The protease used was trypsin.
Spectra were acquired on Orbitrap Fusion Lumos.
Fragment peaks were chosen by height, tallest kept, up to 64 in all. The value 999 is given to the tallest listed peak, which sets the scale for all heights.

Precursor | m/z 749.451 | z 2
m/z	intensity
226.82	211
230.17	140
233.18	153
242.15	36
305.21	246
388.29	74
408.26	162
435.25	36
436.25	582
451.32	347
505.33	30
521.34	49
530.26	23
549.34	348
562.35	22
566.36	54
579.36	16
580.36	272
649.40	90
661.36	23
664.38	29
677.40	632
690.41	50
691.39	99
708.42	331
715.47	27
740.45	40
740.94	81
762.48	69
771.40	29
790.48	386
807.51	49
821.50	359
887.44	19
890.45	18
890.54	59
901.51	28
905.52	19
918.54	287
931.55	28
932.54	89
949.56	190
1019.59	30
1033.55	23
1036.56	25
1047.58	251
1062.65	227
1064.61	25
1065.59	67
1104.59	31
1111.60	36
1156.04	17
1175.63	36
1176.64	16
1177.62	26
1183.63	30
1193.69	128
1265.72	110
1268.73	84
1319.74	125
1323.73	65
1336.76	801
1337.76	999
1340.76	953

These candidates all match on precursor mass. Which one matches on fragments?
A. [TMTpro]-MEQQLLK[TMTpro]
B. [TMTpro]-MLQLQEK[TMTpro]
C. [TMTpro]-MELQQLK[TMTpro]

B, namely [TMTpro]-MLQLQEK[TMTpro]. In terms of matched b and y ions, the counts are 4 for A, 12 for B and 4 for C.

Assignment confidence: secure
Annotated peaks: 677.40 -> b3, 436.25 -> b1, 790.48 -> b4, 821.50 -> y4, 549.34 -> b2, 451.32 -> y1, 708.42 -> y3, 918.54 -> b5, 580.36 -> y2, 1047.58 -> b6, 305.21 -> intact tag, 1062.65 -> y6, 949.56 -> y5, 408.26 -> a1, 691.39 -> y3-NH3, 649.40 -> a3, 932.54 -> y5-NH3, 740.94 -> precursor-NH3++, 762.48 -> a4, 890.54 -> a5, 690.41 -> y3-H2O, 521.34 -> a2, 740.45 -> precursor-H2O++, 242.15 -> internal LQ, 1019.59 -> a6, 931.55 -> y5-H2O, 901.51 -> b5-NH3, 562.35 -> y2-H2O